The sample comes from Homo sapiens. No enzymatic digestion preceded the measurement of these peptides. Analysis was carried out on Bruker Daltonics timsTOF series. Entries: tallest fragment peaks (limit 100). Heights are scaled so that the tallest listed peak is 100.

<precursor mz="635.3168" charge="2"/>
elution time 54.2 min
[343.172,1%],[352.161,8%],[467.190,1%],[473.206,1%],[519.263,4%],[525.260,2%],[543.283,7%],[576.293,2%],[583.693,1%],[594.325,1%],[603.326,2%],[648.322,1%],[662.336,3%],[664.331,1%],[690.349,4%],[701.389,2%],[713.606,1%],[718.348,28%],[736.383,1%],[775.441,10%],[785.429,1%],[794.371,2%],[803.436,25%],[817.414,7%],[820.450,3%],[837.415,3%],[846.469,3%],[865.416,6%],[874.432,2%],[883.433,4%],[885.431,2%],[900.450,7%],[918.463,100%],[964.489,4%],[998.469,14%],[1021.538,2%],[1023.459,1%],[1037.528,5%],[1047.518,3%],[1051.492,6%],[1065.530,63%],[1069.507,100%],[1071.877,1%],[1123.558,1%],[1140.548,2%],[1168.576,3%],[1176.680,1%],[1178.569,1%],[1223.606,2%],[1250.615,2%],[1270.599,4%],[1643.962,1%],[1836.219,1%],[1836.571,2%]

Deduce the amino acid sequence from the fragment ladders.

Converting the precursor at m/z 635.3168 (2+) to neutral mass gives 1268.619 Da.

y ions in order from the C-terminus, measured from water plus a proton (19.018):
y2 352.161: +333.143 = perhaps F + W (order unknown)
y3 467.190: +115.029 = D
y ion 883.433: +416.243 = an unresolved gap
y ion 998.469: +115.036 = D
y ion 1069.507: +71.038 = A
y ion 1168.576: +99.069 = V
Interval from the last y ion to the full peptide (MH+): 101.05 = T

b ladder, starting at 1.007 for a proton, read from the N-terminus:
b ion 543.283: +542.276 = an unresolved gap
b ion 690.349: +147.066 = F
b ion 803.436: +113.087 = L/I
b ion 918.463: +115.027 = D
b ion 1065.530: +147.067 = F
MH+ less water exceeds the last b ion by 186.09, corresponding to W

Joining the ladders at b 543.283 and y 883.433: 156.08 = R

The spectrum is assigned to TVADRFLDFW, calculated mass 1268.619 Da. Caveat: nothing in these steps tells L from I.

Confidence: high
What each peak is: 343.172 = internal ADR, 352.161 = y2, 467.190 = y3, 543.283 = b5, 690.349 = b6, 775.441 = a7, 785.429 = b7-H2O, 803.436 = b7, 865.416 = y6-H2O, 883.433 = y6, 900.450 = b8-H2O, 918.463 = b8, 998.469 = y7, 1037.528 = a9, 1047.518 = b9-H2O, 1051.492 = y8-H2O, 1065.530 = b9, 1069.507 = y8, 1168.576 = y9